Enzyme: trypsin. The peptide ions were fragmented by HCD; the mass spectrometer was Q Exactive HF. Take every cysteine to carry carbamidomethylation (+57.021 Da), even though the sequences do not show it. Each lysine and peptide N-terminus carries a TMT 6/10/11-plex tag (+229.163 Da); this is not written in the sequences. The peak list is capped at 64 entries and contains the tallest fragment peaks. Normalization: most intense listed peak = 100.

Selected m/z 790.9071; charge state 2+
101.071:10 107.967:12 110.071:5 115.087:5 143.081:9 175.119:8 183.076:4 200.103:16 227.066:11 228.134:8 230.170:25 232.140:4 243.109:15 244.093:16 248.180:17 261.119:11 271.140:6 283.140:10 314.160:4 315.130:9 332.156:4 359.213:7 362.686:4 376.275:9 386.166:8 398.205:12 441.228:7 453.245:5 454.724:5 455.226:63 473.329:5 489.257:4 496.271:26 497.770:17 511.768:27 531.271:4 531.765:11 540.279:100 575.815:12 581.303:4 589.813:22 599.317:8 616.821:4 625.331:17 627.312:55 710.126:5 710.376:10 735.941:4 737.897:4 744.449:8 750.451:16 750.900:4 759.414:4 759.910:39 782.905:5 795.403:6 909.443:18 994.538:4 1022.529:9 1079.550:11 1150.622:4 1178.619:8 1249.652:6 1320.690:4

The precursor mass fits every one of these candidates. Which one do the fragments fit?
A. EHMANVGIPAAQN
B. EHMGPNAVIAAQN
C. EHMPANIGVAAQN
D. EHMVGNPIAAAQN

C; EHMPANIGVAAQN. Matched ions (b and y): 10 for A, 10 for B, 17 for C and 10 for D.

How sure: 99%
Fragment ions:
| m/z | ion |
|---|---|
| 261.119 | y2 |
| 332.156 | y3 |
| 359.213 | b1 |
| 496.271 | b2 |
| 627.312 | b3 |
| 795.403 | b5 |
| 909.443 | b6 |
| 455.226 | b6²⁺ |
| 1022.529 | b7 |
| 511.768 | b7²⁺ |
| 1079.550 | b8 |
| 540.279 | b8²⁺ |
| 1178.619 | b9 |
| 589.813 | b9²⁺ |
| 1249.652 | b10 |
| 625.331 | b10²⁺ |
| 1320.690 | b11 |
| 243.109 | y2-H2O |
| 244.093 | y2-NH3 |
| 315.130 | y3-NH3 |
| 386.166 | y4-NH3 |
| 531.271 | b8-H2O²⁺ |
| 531.765 | b8-NH3²⁺ |
| 581.303 | b9-NH3²⁺ |
| 616.821 | b10-NH3²⁺ |
| 599.317 | a3 |
| 994.538 | a7 |
| 1150.622 | a9 |
| 115.087 | internal-AA-CO |
| 143.081 | internal-AA |
| 200.103 | internal-AQ |
| 228.134 | internal-NI |
| 271.140 | internal-AAQ |
| 283.140 | internal-PAN |
| 453.245 | internal-PANIG |
| 101.071 | imm. Q |
| 110.071 | imm. H |
| 230.170 | cleaved tag |